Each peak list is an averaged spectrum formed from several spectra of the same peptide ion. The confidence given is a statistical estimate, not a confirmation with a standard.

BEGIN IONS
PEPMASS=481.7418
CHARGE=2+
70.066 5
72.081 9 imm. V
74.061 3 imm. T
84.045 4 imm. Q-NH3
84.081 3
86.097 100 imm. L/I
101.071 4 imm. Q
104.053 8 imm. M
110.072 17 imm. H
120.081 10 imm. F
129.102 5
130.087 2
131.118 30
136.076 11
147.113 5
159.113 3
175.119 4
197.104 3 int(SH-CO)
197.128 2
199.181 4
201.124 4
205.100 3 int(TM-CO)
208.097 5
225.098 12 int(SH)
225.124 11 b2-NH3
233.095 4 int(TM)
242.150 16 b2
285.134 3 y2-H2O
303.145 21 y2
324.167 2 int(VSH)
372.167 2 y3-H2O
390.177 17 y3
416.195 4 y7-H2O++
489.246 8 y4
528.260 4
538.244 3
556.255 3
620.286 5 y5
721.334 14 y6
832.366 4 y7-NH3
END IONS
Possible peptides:
1. LQTMVSHF - very strong, 99%
Modifications: none | Molecular formula: C43H67N11O12S | Intensity explained: 75% | Bonds covered: 5 of 7 | Protein match: Universal stress protein UP12 (uspG, P39177) | Location: 70-77 | Order taken from the database: L1-Q2, H7-F8

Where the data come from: Origin (species): Escherichia coli. Fragmented using HCD.